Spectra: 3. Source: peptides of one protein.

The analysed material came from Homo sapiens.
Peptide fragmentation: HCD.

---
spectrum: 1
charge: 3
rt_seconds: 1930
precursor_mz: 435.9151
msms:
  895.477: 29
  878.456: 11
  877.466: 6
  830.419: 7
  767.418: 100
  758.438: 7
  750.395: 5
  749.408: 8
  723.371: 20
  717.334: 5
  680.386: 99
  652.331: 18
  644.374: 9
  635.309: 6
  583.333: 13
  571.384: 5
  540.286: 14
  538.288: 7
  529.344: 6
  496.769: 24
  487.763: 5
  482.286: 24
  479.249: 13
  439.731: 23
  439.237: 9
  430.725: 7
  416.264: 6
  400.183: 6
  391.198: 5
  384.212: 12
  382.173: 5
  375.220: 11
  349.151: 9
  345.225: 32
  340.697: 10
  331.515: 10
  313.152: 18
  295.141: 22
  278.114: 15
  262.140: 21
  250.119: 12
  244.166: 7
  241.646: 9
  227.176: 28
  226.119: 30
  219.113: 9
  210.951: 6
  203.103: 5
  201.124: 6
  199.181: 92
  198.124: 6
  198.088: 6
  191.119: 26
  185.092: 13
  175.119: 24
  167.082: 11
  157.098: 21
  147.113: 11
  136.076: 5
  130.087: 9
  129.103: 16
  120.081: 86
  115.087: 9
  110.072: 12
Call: LLSPQSPTHGLR
Estimated confidence: 99%
Also possible: none
Fragment ions: 767.42 (y7), 680.39 (y6), 199.18 (a2), 345.23 (y3), 226.12 (int(PQ)), 895.48 (y8), 227.18 (b2), 496.77 (y9++), 482.29 (y4), 175.12 (y1), 439.73 (y8-NH3++), 295.14 (int(SPQ-H2O)), 157.10 (int(SP-CO)), 313.15 (int(SPQ)), 540.29 (y10++), 185.09 (int(SP)), 583.33 (y5), 384.21 (y7++), 110.07 (imm(H)), 878.46 (y8-NH3), 167.08 (int(SP-H2O)), 331.52 (y9+++), 340.70 (y6++), 241.65 (y4++), 439.24 (y8-H2O++), 749.41 (y7-H2O), 198.12 (int(PQ-CO)), 877.47 (y8-H2O), 201.12 (int(LS)), 400.18 (int(SPQS)), 750.40 (y7-NH3), 487.76 (y9-H2O++)

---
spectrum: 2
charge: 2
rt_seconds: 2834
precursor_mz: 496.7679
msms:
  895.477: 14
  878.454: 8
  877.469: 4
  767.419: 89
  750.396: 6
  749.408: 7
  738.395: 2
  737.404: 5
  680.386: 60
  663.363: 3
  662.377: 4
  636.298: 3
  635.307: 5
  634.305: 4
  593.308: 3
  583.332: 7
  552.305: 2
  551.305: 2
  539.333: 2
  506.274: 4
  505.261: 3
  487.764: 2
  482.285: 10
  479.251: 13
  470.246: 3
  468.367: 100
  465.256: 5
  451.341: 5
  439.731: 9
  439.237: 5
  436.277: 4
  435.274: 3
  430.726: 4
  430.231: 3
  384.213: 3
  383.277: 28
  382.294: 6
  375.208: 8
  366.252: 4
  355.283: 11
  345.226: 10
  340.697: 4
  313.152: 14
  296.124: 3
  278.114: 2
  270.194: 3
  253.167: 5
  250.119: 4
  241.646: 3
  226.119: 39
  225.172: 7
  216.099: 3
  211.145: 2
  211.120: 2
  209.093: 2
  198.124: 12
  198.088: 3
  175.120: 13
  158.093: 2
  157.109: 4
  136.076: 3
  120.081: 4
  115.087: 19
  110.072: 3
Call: PQSPTHGLR
Estimated confidence: 99%
Also possible: none
Fragment ions: 767.42 (y7), 680.39 (y6), 226.12 (b2), 895.48 (y8), 313.15 (b3), 175.12 (y1), 198.12 (a2), 345.23 (y3), 482.29 (y4), 439.73 (y8-NH3++), 375.21 (y7-H2O++), 878.45 (y8-NH3), 749.41 (y7-H2O), 583.33 (y5), 750.40 (y7-NH3), 439.24 (y8-H2O++), 465.26 (y4-NH3), 157.11 (y1-H2O), 340.70 (y6++), 506.27 (int(PTHGL)), 877.47 (y8-H2O), 662.38 (y6-H2O), 241.65 (y4++), 216.10 (int(QS)), 663.36 (y6-NH3), 198.09 (int(QS-H2O)), 110.07 (imm(H)), 296.12 (b3-NH3), 270.19 (y2-H2O), 384.21 (y7++), 158.09 (y1-NH3), 209.09 (b2-NH3), 487.76 (parent-H2O++)

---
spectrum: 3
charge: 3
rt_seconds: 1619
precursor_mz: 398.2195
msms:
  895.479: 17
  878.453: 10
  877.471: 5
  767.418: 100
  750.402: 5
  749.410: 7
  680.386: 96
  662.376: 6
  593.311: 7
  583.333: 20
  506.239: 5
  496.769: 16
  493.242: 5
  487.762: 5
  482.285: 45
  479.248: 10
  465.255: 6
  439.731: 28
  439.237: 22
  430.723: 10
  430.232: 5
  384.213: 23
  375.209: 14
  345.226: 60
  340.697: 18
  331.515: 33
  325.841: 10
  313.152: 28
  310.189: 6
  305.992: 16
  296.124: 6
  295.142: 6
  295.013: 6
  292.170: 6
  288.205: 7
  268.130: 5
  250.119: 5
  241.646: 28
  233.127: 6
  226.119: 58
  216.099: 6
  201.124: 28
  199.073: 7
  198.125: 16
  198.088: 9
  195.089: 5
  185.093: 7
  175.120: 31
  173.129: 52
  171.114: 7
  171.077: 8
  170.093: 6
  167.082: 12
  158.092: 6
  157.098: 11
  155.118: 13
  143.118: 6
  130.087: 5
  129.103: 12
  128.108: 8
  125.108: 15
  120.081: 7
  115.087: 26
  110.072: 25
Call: LSPQSPTHGLR
Estimated confidence: 99%
Also possible: none
Fragment ions: 767.42 (y7), 680.39 (y6), 345.23 (y3), 226.12 (int(PQ)), 173.13 (a2), 482.29 (y4), 331.52 (y9+++), 175.12 (y1), 313.15 (int(SPQ)), 201.12 (b2), 439.73 (y8-NH3++), 241.65 (y4++), 110.07 (imm(H)), 384.21 (y7++), 439.24 (y8-H2O++), 583.33 (y5), 340.70 (y6++), 895.48 (y8), 496.77 (y9++), 198.13 (int(PQ-CO)), 375.21 (y7-H2O++), 167.08 (int(SP-H2O)), 157.10 (int(SP-CO)), 878.45 (y8-NH3), 198.09 (int(QS-H2O)), 185.09 (int(SP)), 288.21 (y2), 749.41 (y7-H2O), 171.11 (int(GL)), 158.09 (y1-NH3), 465.26 (y4-NH3), 292.17 (y5++), 662.38 (y6-H2O), 216.10 (int(QS)), 295.14 (int(SPQ-H2O)), 143.12 (int(GL-CO)), 877.47 (y8-H2O), 195.09 (int(HG)), 487.76 (y9-H2O++)

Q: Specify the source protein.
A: Protein fuzzy homolog (FUZ, Q9BT04).

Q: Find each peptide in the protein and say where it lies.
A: LLSPQSPTHGLR (393-404), LSPQSPTHGLR (394-404), PQSPTHGLR (396-404).

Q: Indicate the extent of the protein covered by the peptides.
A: 3% coverage, from 12 of 418 residues.